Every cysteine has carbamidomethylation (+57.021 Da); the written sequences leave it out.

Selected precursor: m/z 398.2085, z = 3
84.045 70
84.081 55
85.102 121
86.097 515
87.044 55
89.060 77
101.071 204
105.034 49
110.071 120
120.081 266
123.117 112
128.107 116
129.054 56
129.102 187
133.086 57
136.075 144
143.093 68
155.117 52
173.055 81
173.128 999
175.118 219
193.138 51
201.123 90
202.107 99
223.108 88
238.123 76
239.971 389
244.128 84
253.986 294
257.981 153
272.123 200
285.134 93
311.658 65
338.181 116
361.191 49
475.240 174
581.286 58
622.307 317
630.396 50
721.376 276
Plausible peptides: {"TVDGVVFHYR": "almost certain"}
Modifications: none | Error: +0.0 ppm | Explained intensity: 52% | Bond coverage: 6 of 9 | Protein's organism: Homo sapiens
Assignments: 175.12 is y1+; 338.18 is y2+; 475.24 is y3+; 238.12 is y3++; 622.31 is y4+; 311.66 is y4++; 721.38 is y5+; 361.19 is y5++; 201.12 is b2+; 173.13 is a2+; 173.06 is internal DG; 272.12 is internal VDG; 285.13 is internal FH; 110.07 is imm(H); 120.08 is imm(F); 136.08 is imm(Y)

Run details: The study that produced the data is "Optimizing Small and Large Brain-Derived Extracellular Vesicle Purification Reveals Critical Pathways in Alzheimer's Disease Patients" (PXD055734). Source organism: Homo sapiens. Sample details: material: brain-derived extracellular vesicles (prefrontal cortex, post-mortem); clinical group: Alzheimer's disease; extract: enriched-small extracellular vesicles; brain dissociation enzyme: collagenase. Protease used: trypsin. Data were collected with HCD fragmentation on Q Exactive.